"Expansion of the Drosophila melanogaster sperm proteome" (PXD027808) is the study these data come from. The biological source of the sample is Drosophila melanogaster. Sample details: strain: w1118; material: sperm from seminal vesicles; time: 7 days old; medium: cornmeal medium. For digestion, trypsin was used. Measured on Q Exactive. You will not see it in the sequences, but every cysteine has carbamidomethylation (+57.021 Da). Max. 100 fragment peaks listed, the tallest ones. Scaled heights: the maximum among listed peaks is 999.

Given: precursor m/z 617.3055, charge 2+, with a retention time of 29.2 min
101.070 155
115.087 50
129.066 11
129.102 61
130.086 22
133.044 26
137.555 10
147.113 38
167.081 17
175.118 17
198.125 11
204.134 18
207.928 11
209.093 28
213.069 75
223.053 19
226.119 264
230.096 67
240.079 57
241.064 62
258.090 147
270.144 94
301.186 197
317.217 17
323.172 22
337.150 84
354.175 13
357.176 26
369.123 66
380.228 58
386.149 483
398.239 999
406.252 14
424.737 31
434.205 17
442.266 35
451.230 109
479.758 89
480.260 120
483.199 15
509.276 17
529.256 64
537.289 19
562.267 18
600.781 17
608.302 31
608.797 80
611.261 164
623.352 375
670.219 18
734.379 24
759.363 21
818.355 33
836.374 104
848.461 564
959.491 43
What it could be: {"CPQPQPQPPGK": "high"}
Modifications: only the fixed ones | Calculated monoisotopic mass: 1232.5972 Da | Precursor mass error: -0.6 ppm | Cleavage: one end was not made by the enzyme | Stretches of unproven order: P6-Q7
Assignments: 101.070 imm Q; 129.102 y1-H2O; 130.086 y1-NH3; 133.044 a1; 147.113 y1; 198.125 int(PQ-CO); 204.134 y2; 226.119 int(PQ); 230.096 a2; 240.079 b2-H2O; 258.090 b2; 301.186 y3; 323.172 int(PQP); 354.175 int(QPQ); 369.123 b3-NH3; 380.228 y4-H2O; 386.149 b3; 398.239 y4; 424.737 y8 2+; 451.230 int(PQPQ); 483.199 b4; 509.276 y5-NH3; 537.289 y10 2+; 608.302 precursor-H2O 2+; 608.797 precursor-NH3 2+; 611.261 b5; 623.352 y6; 734.379 y7-NH3; 818.355 b7-H2O; 836.374 b7; 848.461 y8; 959.491 y9-NH3